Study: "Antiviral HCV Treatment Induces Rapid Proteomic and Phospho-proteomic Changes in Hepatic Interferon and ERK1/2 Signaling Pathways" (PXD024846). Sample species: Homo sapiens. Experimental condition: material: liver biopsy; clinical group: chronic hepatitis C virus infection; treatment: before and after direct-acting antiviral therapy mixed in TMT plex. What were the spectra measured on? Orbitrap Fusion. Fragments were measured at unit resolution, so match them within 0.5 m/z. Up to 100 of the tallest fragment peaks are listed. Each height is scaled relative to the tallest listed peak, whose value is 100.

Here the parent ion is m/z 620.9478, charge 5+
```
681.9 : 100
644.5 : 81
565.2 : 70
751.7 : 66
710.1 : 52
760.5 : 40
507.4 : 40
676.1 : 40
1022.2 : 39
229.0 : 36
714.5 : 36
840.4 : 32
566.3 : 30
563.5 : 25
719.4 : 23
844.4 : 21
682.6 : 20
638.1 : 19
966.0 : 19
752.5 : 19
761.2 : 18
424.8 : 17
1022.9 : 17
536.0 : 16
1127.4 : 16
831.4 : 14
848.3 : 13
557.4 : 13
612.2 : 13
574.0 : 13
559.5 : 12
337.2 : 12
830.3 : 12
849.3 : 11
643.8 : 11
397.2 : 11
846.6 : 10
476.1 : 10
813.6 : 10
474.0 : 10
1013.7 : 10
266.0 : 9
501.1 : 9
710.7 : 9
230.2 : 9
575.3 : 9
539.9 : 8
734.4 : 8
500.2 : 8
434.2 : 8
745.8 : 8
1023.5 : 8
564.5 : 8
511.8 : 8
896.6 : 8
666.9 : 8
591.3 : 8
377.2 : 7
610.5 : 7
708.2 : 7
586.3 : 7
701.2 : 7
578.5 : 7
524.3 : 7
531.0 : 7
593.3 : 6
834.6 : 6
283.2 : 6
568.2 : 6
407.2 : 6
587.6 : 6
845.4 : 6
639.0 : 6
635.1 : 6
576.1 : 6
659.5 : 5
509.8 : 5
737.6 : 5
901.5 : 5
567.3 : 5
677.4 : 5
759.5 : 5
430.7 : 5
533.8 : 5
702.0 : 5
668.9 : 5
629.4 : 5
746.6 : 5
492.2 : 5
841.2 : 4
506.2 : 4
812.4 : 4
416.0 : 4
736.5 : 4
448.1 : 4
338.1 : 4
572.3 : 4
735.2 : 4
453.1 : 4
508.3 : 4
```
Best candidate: (tmt)-K(tmt)PS(ph)PAQAAETPALELPLPSVPAPAPL
Reliability: highly likely
Next best: (tmt)-K(tmt)PSPAQAAET(ph)PALELPLPSVPAPAPL - less likely
Localization is not certain.
Mods: a TMT 6/10/11-plex tag on the N-terminus, a TMT 6/10/11-plex tag on K1 and phosphorylation on S3
Calculated monoisotopic mass: 3099.7027 Da
Precursor error: -0.0 ppm
Share of listed intensity explained: 25%
Bond coverage: 9 of 25
Species: Homo sapiens
Observed mass: 3099.703 Da
Stretches of unproven order: K1-E9, P11-A12, L13-E14, P16-L17, P18-V20, P21-A22, P23-A24, P25-L26
Fragment ions (best match): 565.2 y6 | 710.1 b9++ | 760.5 b10++ | 1022.2 b15++ | 229.0 y2 | 566.3 y6 13C | 844.4 b12++ | 966.0 b14++ | 1127.4 b17++ | 848.3 y9 | 830.3 y9-H2O | 397.2 y4 | 377.2 b3-H3PO4++